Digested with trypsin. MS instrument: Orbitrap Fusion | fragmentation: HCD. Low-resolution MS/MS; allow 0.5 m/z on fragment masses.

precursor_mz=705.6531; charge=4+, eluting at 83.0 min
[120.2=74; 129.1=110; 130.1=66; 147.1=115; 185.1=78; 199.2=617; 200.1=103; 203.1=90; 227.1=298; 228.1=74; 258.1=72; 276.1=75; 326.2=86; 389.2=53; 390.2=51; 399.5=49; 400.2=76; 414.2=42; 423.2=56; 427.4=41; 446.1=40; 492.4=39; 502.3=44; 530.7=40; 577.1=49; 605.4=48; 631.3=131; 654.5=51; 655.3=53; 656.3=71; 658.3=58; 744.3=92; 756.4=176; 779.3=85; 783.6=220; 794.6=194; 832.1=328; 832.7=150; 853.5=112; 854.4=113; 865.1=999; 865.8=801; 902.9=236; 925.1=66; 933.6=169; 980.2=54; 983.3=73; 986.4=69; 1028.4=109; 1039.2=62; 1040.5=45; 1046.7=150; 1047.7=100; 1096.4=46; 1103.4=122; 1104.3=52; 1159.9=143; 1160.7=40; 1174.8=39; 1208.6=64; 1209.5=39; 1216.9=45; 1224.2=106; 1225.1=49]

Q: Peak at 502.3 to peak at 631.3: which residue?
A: Subtraction gives 129.0, which matches the residue mass of glutamate (E) (129.0).

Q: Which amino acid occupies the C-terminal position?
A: Lysine [K].

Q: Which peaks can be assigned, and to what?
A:
* 147.1 = y1
* 276.1 = y2
* 389.2 = y3
* 502.3 = y4
* 631.3 = y5
* 783.6 = y13^2
* 1040.5 = y17^2
* 756.4 = y19^3
* 794.6 = y20^3
* 865.1 = y22^3
* 902.9 = y23^3
* 227.1 = b2
* 326.2 = b3
* 983.3 = b9
* 1046.7 = b18^2
* 1159.9 = b20^2
* 129.1 = y1-H2O
* 258.1 = y2-H2O
* 199.2 = a2
* 832.1 = y21^3 or y14-H2O^2

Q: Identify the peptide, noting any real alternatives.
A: {"IIVIDVSENRDERLVLINPELLEK": "near certain, 99%"}

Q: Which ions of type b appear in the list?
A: b2, b3, b9, b18 and b20.

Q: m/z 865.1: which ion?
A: m/z 865.1, ion y22^3, the last 22 residues (VIDVSENRDERLVLINPELLEK), charge 3+.

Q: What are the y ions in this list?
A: y1, y2, y3, y4, y5, y13, y17, y19, y20, y22 and y23.

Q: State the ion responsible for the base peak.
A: The peak at m/z 865.1 is assigned to y22^3, which represents the last 22 residues (VIDVSENRDERLVLINPELLEK), charge 3+.